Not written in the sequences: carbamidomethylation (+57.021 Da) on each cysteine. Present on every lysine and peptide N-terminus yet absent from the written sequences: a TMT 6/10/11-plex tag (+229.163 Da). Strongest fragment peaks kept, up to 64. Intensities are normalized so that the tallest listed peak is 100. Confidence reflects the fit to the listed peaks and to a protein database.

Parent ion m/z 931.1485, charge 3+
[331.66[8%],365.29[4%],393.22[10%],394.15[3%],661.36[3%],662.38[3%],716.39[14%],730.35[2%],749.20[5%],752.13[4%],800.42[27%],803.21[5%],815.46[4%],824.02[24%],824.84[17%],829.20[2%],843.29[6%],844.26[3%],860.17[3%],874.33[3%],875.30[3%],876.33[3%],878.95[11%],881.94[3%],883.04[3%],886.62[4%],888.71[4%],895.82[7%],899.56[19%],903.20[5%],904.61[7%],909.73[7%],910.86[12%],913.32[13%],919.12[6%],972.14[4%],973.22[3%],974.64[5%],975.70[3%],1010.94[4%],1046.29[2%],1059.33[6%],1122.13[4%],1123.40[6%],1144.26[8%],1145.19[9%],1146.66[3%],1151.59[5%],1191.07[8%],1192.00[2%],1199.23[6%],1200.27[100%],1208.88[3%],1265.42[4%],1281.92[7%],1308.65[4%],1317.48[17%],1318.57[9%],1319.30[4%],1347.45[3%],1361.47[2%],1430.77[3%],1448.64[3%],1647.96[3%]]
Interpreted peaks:
m/z 661.36: y3
m/z 716.39: y11(2+)
m/z 824.02: y13(2+)
m/z 881.94: y14(2+)
m/z 910.86: y15(2+)
m/z 1151.59: y20(2+)
m/z 1200.27: y21(2+)
m/z 393.22: b1
m/z 843.29: b6
m/z 1191.07: y21-H2O(2+)
m/z 800.42: b14-H2O(2+) or y21(3+)
m/z 1144.26: b20(2+) or b9
m/z 394.15: b1 isotope
m/z 844.26: b6 isotope
Likeliest peptide: YPGPQAEGDSEGLSQ(+0.98)GLVDREK
Confidence: 35%
Alternatives: YPGPQ(+0.98)AEGDSEGLSQGLVDREK [30%]; YPGPQAEGDSEGLSQGLVDREK via the M+1 peak [15%]; anything else [20%]
Species: Homo sapiens

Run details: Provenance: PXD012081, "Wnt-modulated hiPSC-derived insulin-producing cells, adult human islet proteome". The sample originates from Homo sapiens. Sample conditions: run type: fraction series; material: hiPSC-derived pancreatic endocrine cells and adult pancreatic islets (mixed in TMT pool); extract: basic pH reversed-phase peptide fraction. Protein cleavage by trypsin. Acquired on Orbitrap Fusion with CID. Expect fragment mass errors of up to 0.5 m/z.